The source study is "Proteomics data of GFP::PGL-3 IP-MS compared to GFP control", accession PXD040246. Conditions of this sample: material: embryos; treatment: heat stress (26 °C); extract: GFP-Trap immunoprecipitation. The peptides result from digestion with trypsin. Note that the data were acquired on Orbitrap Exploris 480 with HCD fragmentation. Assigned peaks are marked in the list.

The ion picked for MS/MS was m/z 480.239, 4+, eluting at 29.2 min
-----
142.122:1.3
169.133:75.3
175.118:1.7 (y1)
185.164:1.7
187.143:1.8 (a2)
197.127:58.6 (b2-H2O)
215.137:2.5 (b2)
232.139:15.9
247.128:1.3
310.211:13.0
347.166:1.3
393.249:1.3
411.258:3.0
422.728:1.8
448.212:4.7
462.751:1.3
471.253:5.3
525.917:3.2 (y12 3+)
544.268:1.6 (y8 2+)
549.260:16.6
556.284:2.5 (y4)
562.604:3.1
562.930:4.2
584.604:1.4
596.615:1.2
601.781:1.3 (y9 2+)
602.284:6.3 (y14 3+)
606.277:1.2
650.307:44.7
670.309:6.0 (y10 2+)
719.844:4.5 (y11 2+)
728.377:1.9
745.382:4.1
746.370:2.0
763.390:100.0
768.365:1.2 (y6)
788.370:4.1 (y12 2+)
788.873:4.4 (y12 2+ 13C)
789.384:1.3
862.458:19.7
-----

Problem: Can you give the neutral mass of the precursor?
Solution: 1916.927 Da, from (m/z − 1.00728) × 4.

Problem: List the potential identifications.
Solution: LTQHVHDRYPDFSFR 99%

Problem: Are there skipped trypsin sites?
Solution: Cleavage was missed after R8, for a total of 1.

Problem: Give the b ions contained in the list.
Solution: b2.

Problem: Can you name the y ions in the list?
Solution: y1, y4, y6, y8, y9, y10, y11, y12 and y14.

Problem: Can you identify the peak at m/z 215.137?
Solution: m/z 215.137 is assigned as b2, that is, the first 2 residues (LT), charge 1+.